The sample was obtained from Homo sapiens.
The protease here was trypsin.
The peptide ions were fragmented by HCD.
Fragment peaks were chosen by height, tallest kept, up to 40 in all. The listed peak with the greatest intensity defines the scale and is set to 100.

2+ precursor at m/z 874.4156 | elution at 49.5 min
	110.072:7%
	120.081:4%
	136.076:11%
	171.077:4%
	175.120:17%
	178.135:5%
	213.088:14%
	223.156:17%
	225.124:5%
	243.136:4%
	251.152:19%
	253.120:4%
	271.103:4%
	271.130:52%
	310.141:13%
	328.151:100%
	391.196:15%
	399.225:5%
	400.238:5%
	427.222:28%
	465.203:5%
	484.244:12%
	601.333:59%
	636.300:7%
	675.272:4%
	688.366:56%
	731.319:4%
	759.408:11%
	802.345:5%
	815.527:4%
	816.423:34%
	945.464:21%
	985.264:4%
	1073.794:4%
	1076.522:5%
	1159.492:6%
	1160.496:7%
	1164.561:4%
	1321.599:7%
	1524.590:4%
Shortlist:
#1 [+42.0106]-DLGVGTSMEGASPLSER, 99%
Modified residues: acetylation on the N-terminus; Chemical formula: C71H118N20O29S; Monoisotopic mass: 1746.8094 Da; Protein match: Fanconi anemia group E protein (FANCE, Q9HB96); Residues: 143-159; Organism: Homo sapiens; Neutral mass: 1746.817 Da; Residues whose order the peaks leave open: D1-L2, T6-S7, P13-L14, S15-E16
Marked peaks: {"y1": 175.12, "y3": 391.20, "y5": 601.33, "y6": 688.37, "y7": 759.41, "y8": 816.42, "y9": 945.46, "y10": 1076.52, "y13": 1321.60, "b2": 271.13, "b3": 328.15, "b4": 427.22, "b5": 484.24, "b2-H2O": 253.12, "b3-H2O": 310.14, "a2": 243.14, "a4": 399.23}